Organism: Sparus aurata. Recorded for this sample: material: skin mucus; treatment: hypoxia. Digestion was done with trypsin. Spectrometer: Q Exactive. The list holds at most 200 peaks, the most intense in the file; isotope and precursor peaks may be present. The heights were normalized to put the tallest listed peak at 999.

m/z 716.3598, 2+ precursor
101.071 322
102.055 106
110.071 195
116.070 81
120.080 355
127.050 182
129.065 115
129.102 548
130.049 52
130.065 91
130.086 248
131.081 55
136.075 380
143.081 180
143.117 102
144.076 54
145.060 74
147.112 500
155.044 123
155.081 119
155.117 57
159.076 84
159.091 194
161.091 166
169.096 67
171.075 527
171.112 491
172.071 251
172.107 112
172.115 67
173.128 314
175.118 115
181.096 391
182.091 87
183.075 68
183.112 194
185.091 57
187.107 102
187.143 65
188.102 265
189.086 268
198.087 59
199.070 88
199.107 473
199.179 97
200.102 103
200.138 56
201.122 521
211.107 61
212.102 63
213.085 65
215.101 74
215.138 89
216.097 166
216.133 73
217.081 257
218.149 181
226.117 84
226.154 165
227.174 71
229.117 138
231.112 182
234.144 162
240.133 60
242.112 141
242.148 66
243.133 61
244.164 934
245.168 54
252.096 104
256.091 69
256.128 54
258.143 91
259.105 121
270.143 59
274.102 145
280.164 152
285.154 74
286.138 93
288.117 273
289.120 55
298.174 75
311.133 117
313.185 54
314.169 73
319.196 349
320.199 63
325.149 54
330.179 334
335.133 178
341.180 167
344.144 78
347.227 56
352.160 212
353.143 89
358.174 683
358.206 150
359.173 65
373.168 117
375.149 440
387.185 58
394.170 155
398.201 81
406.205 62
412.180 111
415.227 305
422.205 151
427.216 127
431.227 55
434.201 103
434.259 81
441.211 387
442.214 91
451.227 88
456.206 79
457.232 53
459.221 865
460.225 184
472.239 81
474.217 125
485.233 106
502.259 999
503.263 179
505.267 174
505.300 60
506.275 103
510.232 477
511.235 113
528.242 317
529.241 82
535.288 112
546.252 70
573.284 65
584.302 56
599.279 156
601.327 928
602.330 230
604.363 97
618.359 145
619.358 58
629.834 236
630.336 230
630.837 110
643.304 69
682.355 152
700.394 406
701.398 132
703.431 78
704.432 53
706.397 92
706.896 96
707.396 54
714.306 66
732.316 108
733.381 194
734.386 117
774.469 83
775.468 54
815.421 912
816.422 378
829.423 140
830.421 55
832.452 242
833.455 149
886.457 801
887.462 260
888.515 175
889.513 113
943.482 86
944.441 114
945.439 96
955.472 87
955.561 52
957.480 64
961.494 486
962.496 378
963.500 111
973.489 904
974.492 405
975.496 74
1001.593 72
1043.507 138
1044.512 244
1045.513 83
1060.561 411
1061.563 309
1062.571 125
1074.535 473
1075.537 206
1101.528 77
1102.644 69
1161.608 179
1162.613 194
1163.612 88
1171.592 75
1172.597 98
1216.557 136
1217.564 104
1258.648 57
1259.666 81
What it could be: {"(pyro)-QFVTSADVVSGNPK": "very strong"}
Modifications: cyclisation to pyroglutamate on the N-terminus; Calculated mass: 1430.7042 Da; Precursor error: +0.6 ppm; Cleavages seen: 12 of 13; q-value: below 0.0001; Measured neutral mass: 1430.705 Da; Order not fixed by the main ion series: Q1-F2
Explained peaks: 101.071 is imm. Q, 120.080 is imm. F, 127.050 is internal SG-H2O, 129.102 is y1-H2O, 130.086 is y1-NH3, 131.081 is internal SA-CO, 144.076 is internal GN-CO, 145.060 is internal SG, 147.112 is y1, 159.076 is internal SA, 161.091 is internal TS-CO, 169.096 is internal VS-H2O, 171.075 is internal TS-H2O, 172.071 is internal GN, 173.128 is internal VT-CO, 183.112 is internal VT-H2O, 187.107 is internal VS, 189.086 is internal TS, 201.122 is internal VT, 212.102 is internal NP, 215.101 is internal DV, 226.154 is y2-H2O, 231.112 is a2, 244.164 is y2, 245.168 is y2 isotope, 256.091 is internal SAD-H2O, 259.105 is b2, 274.102 is internal SAD, 286.138 is internal ADV, 314.169 is internal DVV, 330.179 is a3, 341.180 is y3-NH3, 358.174 is b3, 358.206 is y3, 373.168 is internal SADV, 375.149 is internal TSAD, 398.201 is y4-NH3, 415.227 is y4, 431.227 is a4, 441.211 is b4-H2O, 442.214 is b4-H2O isotope, 459.221 is b4, 460.225 is b4 isotope, 485.233 is y5-NH3, 502.259 is y5, 503.263 is y5 isotope, 528.242 is b5-H2O, 529.241 is b5-H2O isotope, 546.252 is b5, 584.302 is y6-NH3, 599.279 is b6-H2O, 601.327 is y6, 602.330 is y6 isotope, 700.394 is y7, 701.398 is y7 isotope, 714.306 is b7-H2O, 732.316 is b7, 815.421 is y8, 816.422 is y8 isotope, 886.457 is y9, 887.462 is y9 isotope, 955.472 is y10-H2O, 973.489 is y10, 974.492 is y10 isotope, 975.496 is y10 2nd isotope, 1074.535 is y11, 1075.537 is y11 isotope
Apparently also in the isolation window: SEAVVEYVFSGSR, charge 2, m/z 715.35; its peaks: 175.118 is y1, 217.081 is b2, 288.117 is b3, 387.185 is b4, 406.205 is y4, 944.441 is y8, 1043.507 is y9